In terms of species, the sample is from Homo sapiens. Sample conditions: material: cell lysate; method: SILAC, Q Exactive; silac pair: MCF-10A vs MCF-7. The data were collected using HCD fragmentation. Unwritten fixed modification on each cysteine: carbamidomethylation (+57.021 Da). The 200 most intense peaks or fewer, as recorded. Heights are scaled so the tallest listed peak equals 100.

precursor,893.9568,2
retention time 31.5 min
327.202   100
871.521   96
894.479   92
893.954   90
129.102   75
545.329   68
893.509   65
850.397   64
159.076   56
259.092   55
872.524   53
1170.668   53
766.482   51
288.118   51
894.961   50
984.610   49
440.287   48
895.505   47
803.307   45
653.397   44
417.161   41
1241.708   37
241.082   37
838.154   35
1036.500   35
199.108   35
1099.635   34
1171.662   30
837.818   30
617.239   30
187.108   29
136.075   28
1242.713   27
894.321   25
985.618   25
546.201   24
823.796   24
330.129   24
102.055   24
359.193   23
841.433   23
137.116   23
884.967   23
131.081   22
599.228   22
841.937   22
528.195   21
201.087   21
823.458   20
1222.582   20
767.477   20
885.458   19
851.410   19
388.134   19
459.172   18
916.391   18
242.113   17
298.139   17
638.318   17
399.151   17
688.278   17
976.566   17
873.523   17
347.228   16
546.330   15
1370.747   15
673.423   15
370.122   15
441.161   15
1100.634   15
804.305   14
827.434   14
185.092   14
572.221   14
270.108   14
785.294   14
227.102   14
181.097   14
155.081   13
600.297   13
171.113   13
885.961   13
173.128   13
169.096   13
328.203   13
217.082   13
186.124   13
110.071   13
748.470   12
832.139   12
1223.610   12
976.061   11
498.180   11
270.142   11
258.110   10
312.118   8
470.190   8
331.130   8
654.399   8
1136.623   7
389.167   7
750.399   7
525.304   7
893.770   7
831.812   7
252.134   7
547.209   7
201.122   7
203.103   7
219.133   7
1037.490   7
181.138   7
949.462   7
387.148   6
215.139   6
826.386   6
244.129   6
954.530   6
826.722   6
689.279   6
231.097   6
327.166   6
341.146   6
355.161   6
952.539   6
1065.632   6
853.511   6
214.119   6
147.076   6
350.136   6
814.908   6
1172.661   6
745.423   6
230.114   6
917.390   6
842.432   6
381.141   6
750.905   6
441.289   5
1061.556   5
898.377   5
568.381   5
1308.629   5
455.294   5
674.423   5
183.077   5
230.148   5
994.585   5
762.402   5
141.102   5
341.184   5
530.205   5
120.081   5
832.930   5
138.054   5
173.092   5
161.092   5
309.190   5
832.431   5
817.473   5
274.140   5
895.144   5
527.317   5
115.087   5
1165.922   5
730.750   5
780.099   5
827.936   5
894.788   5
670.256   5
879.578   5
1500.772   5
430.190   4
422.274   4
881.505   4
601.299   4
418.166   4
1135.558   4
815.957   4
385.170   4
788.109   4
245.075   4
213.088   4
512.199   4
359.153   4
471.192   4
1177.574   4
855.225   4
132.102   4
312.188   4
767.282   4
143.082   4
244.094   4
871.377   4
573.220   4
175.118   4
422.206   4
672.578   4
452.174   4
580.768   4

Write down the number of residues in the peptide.
Number of residues: 17.

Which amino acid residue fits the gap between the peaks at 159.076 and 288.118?
A gap of 129.042 fits glutamate (E), residue mass 129.043.

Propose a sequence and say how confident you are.
SAEEEAADLPTKPTKIS
Reliability: very high, 99%

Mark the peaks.
327.202	internal PTK
871.521	y8
893.954	precursor 2+
545.329	y5
159.076	b2
872.524	y8 isotope
1170.668	y11
288.118	b3
984.610	y9
440.287	internal LPTK
803.307	b8
653.397	internal PTKPTK
417.161	b4
1241.708	y12
1099.635	y10
1171.662	y11 isotope
617.239	b6
1242.713	y12 isotope
985.618	y9 isotope
546.201	b5
330.129	internal AEE
102.055	immonium E
841.433	b16 2+
131.081	a2
599.228	b6-H2O
841.937	b16 2+ isotope
528.195	b5-H2O
388.134	internal EEE
459.172	internal AEEE
916.391	b9
399.151	b4-H2O
688.278	b7
873.523	y8 2nd isotope
347.228	y3
546.330	y5 isotope
1370.747	y13
673.423	y6
370.122	internal EEE-H2O
1100.634	y10 isotope
804.305	b8 isotope
270.108	b3-H2O
785.294	b8-H2O
328.203	internal PTK isotope
258.110	internal AAD
312.118	internal AEE-H2O
331.130	internal AEE isotope
654.399	internal PTKPTK isotope
389.167	a4
750.399	y14 2+
525.304	internal PTKPT
547.209	b5 isotope
201.122	y2-H2O
219.133	y2
387.148	internal EAAD
689.279	b7 isotope
853.511	y8-H2O
1172.661	y11 2nd isotope
917.390	b9 isotope
842.432	b16 2+ 2nd isotope
750.905	y14 2+ isotope
441.289	internal LPTK isotope
898.377	b9-H2O
455.294	internal KPTK
674.423	y6 isotope
832.930	b16-H2O 2+ isotope
309.190	internal PTK-H2O
832.431	b16-H2O 2+
527.317	y5-H2O
418.166	b4 isotope

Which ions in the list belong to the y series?
y2, y3, y5, y6, y8, y9, y10, y11, y12, y13 and y14.

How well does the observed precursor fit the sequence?
Computed m/z 893.9571, giving -0.3 ppm error.

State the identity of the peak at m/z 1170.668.
m/z 1170.668: y11, the last 11 residues (ADLPTKPTKIS), charge 1+.